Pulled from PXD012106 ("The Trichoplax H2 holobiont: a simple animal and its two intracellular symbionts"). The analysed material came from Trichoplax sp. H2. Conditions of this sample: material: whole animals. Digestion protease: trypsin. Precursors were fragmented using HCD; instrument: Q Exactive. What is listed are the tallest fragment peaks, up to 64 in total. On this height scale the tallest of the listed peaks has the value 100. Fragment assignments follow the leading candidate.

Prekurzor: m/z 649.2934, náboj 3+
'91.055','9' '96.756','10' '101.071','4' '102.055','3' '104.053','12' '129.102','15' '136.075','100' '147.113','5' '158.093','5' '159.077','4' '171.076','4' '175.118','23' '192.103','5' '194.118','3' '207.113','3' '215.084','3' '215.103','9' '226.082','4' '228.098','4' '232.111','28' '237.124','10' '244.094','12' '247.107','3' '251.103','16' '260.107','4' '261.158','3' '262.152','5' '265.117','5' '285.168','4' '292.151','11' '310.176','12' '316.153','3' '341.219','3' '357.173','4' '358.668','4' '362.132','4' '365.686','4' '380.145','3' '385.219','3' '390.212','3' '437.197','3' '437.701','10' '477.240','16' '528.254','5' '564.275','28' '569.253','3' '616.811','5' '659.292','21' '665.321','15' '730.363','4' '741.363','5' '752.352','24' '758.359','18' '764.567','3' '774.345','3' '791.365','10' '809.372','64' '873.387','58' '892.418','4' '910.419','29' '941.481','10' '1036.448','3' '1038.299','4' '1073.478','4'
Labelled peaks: a2 (101.071), E immonium (102.055), M immonium (104.053), Y immonium (136.075), y1-NH3 (158.093), internal TG (159.077), y1 (175.118), internal VD (215.103), internal EN-H2O (226.082), internal YT-CO (237.124), internal EN (244.094), internal YT-H2O (247.107), y2 (262.152), internal YT (265.117), b3 (285.168), internal DYT-H2O (362.132), internal DYT (380.145), y3 (390.212), b8 2+ (437.197), y4 (477.240), b5 (528.254), y5 (564.275), b10 2+ (569.253), b6 (659.292), y6 (665.321), a7 (730.363), y7 (752.352), b7 (758.359), y8-H2O (791.365), y8 (809.372), b8 (873.387), y9-H2O (892.418), y9 (910.419), b9 (1036.448), y10 (1073.478)
Peptide: AGRENMVDYTGSTSSQSR
Confidence in the match: 0.99
Close rivals: none found
Modifications: none; Theoretical neutral mass: 1944.8596 Da; Intensity explained: 73%; Backbone bonds with an ion: 14 of 17; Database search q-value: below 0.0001; Source protein: Doublecortin domain-containing protein (TRIADDRAFT_54943, B3RTF1); Position in protein: 37-54